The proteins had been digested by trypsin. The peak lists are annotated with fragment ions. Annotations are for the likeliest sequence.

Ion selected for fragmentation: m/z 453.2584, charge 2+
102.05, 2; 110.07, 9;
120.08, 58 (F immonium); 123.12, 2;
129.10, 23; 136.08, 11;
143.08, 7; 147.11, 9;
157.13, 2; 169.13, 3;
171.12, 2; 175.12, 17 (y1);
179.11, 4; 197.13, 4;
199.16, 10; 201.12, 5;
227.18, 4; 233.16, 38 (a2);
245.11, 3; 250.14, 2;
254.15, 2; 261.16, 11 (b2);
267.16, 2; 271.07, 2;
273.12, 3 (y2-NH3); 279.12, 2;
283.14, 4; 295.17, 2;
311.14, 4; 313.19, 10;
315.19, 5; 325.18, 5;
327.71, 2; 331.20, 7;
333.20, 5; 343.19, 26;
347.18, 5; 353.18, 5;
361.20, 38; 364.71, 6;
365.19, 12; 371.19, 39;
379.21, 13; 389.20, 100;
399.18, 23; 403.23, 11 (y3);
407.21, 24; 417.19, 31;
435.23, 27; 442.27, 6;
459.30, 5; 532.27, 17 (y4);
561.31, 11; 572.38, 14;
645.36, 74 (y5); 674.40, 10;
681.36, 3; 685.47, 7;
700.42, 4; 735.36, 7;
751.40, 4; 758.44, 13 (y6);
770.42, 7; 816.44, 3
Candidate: FLLEIDR [0.75]
Neutral mass: 904.502 Da